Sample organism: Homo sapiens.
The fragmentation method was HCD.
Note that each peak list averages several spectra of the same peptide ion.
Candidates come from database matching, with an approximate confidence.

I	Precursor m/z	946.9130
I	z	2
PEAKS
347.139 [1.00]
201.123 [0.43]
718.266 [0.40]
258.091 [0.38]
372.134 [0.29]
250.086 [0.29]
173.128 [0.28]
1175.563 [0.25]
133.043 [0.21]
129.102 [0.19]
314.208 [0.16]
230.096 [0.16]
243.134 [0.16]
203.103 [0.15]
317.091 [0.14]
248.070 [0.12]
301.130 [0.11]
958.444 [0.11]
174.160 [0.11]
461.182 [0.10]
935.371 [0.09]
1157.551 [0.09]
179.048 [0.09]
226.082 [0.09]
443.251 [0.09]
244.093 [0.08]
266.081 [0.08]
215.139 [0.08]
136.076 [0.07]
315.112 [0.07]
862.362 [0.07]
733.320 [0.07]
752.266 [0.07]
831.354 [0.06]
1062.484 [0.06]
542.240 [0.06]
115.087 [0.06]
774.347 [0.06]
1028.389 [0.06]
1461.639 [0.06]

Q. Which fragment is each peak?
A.
ion	m/z
y2	250.09
y3	347.14
y4	461.18
y6	718.27
y7	831.35
b2	201.12
b3	314.21
b4	443.25
b7	774.35
b9	1062.48
b10	1175.56
b10-H2O	1157.55
a2	173.13
int(LE-CO)	215.14
int(PC[+57.0215]-CO)	230.10
int(LE)	243.13
int(PC[+57.0215])	258.09
int(PC[+57.0215]N)	372.13
immonium C(cam)	133.04

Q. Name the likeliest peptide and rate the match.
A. SLLESEDC[+57.0215]KLPC[+57.0215]NPC[+57.0215]A 99%

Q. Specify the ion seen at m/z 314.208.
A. Assignment for m/z 314.208: b3, i.e. the first 3 residues (SLL), charge 1+.

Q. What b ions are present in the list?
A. b2, b3, b4, b7, b9 and b10.

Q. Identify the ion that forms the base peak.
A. m/z 347.139 is labelled y3, which refers to the last 3 residues (PCA), charge 1+.

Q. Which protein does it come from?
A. Keratin, type I cuticular Ha4 (KRT34, O76011), residues 358 to 373.